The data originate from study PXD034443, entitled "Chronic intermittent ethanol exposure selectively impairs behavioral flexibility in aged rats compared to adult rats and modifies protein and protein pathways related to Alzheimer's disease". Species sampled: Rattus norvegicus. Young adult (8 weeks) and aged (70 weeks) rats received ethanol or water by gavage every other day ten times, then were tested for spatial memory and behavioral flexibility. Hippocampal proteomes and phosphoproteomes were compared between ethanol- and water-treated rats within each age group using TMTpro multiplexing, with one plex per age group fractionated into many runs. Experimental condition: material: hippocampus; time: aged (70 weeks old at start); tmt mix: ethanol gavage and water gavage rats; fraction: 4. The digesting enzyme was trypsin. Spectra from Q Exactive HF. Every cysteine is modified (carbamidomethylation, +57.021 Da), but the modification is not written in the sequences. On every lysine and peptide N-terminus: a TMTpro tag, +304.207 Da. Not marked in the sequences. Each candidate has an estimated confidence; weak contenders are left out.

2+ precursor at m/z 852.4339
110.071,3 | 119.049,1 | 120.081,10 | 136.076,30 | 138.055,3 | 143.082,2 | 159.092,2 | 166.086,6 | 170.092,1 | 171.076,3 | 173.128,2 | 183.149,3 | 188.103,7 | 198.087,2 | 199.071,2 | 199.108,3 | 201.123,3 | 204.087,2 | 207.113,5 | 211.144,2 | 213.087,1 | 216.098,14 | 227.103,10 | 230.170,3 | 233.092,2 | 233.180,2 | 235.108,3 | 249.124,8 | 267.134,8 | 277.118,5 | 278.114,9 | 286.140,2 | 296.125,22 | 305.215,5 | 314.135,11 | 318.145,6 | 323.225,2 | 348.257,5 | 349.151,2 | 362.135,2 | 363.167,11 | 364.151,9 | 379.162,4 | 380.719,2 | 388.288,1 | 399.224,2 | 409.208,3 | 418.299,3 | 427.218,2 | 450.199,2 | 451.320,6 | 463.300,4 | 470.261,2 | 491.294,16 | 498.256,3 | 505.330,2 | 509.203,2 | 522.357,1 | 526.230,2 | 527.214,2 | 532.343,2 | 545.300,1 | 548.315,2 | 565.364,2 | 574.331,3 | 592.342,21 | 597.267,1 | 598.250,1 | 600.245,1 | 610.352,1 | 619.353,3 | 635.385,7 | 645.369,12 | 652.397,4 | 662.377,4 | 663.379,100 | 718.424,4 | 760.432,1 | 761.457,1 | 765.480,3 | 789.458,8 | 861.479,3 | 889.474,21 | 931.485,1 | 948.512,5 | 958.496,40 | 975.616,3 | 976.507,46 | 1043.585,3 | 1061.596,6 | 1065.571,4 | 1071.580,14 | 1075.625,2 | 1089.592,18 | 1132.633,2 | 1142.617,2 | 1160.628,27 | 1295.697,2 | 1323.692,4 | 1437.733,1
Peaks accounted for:
- Imm-F, 120.081
- Imm-Y, 136.076
- Imm-W, 159.092
- y1, 166.086
- internal SL-CO, 173.128
- internal NT-CO, 188.103
- internal NT-H2O, 198.087
- internal PE-CO, 199.108
- internal SL, 201.123
- internal AY-CO, 207.113
- internal NT, 216.098
- internal PE, 227.103
- internal AY, 235.108
- y2-H2O, 249.124
- y2, 267.134
- internal YN, 278.114
- internal PES-H2O, 296.125
- tag ion, 305.215
- internal PES, 314.135
- internal AYN, 349.151
- y3-H2O, 363.167
- y3-NH3, 364.151
- internal YNT, 379.162
- internal PESL, 427.218
- internal AYNT, 450.199
- a1, 463.300
- b1, 491.294
- internal PESLA, 498.256
- y4-H2O, 526.230
- y4-NH3, 527.214
- b2-H2O, 574.331
- b2, 592.342
- y5-H2O, 597.267
- y5-NH3, 598.250
- a3, 635.385
- b3-H2O, 645.369
- b3, 663.379
- b4, 760.432
- a5, 861.479
- b5, 889.474
- a6, 948.512
- b6-H2O, 958.496
- b6, 976.507
- a7, 1061.596
- b7-H2O, 1071.580
- b7, 1089.592
- a8, 1132.633
- b8-H2O, 1142.617
- b8, 1160.628
- a9, 1295.697
- b9, 1323.692
- b10, 1437.733
Possible identities:
1. WTAPESLAYNTF, probability 99%
Modified residues: only the fixed ones | Calculated mass: 1702.8527 Da | Precursor error: +0.3 ppm | Share of listed intensity explained: 82% | Taxon: Rattus norvegicus